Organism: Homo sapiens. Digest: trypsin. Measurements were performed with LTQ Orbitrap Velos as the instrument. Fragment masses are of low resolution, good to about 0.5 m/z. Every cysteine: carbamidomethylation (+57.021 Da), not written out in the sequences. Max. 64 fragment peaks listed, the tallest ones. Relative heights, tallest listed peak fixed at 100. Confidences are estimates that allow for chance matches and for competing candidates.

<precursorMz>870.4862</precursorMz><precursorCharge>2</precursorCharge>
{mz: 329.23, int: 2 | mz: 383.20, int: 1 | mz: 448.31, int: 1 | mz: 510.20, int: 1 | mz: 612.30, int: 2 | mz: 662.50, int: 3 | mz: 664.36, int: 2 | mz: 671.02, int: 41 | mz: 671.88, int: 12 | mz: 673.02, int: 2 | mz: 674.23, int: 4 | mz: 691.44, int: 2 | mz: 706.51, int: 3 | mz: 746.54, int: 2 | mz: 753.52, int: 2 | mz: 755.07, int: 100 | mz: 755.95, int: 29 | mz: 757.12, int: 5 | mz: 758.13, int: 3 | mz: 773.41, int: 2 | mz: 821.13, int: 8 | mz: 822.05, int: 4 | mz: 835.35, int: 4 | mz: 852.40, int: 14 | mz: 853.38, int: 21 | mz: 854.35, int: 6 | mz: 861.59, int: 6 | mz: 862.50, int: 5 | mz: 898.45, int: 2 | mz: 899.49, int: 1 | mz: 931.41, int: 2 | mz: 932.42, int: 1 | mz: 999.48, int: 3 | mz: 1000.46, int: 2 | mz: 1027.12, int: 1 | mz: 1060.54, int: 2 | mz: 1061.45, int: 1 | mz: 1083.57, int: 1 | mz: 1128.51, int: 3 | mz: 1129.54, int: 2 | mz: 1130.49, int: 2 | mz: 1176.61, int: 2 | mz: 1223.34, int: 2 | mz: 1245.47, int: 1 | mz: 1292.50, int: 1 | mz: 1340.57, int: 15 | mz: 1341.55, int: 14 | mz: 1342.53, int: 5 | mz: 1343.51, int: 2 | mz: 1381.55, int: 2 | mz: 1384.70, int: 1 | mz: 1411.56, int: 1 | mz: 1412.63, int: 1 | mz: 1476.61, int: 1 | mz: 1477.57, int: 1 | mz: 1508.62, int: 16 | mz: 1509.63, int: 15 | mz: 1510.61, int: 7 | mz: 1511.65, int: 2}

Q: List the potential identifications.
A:
* VK[+4.0251]PAPDETSFSEALLK[+4.0251]	99%

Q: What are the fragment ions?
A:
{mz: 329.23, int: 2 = b3 | mz: 383.20, int: 1 = ? | mz: 448.31, int: 1 = ? | mz: 510.20, int: 1 = ? | mz: 612.30, int: 2 = b6 | mz: 662.50, int: 3 = ? | mz: 664.36, int: 2 = y6 | mz: 671.02, int: 41 = y12++ | mz: 671.88, int: 12 = ? | mz: 673.02, int: 2 = ? | mz: 674.23, int: 4 = ? | mz: 691.44, int: 2 = ? | mz: 706.51, int: 3 = y13++ | mz: 746.54, int: 2 = ? | mz: 753.52, int: 2 = ? | mz: 755.07, int: 100 = y14++ | mz: 755.95, int: 29 = ? | mz: 757.12, int: 5 = ? | mz: 758.13, int: 3 = ? | mz: 773.41, int: 2 = ? | mz: 821.13, int: 8 = y15++ | mz: 822.05, int: 4 = ? | mz: 835.35, int: 4 = ? | mz: 852.40, int: 14 = ? | mz: 853.38, int: 21 = ? | mz: 854.35, int: 6 = ? | mz: 861.59, int: 6 = precursor-H2O++ | mz: 862.50, int: 5 = ? | mz: 898.45, int: 2 = y8 | mz: 899.49, int: 1 = y8 isotope | mz: 931.41, int: 2 = ? | mz: 932.42, int: 1 = ? | mz: 999.48, int: 3 = y9 | mz: 1000.46, int: 2 = y9 isotope | mz: 1027.12, int: 1 = ? | mz: 1060.54, int: 2 = ? | mz: 1061.45, int: 1 = ? | mz: 1083.57, int: 1 = ? | mz: 1128.51, int: 3 = y10 | mz: 1129.54, int: 2 = y10 isotope | mz: 1130.49, int: 2 = ? | mz: 1176.61, int: 2 = ? | mz: 1223.34, int: 2 = ? | mz: 1245.47, int: 1 = ? | mz: 1292.50, int: 1 = ? | mz: 1340.57, int: 15 = y12 | mz: 1341.55, int: 14 = y12 isotope | mz: 1342.53, int: 5 = ? | mz: 1343.51, int: 2 = ? | mz: 1381.55, int: 2 = ? | mz: 1384.70, int: 1 = ? | mz: 1411.56, int: 1 = ? | mz: 1412.63, int: 1 = ? | mz: 1476.61, int: 1 = ? | mz: 1477.57, int: 1 = ? | mz: 1508.62, int: 16 = y14 | mz: 1509.63, int: 15 = y14 isotope | mz: 1510.61, int: 7 = ? | mz: 1511.65, int: 2 = ?}

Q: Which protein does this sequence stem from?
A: Interleukin enhancer-binding factor 2 (ILF2, Q12905), residues 44 to 59.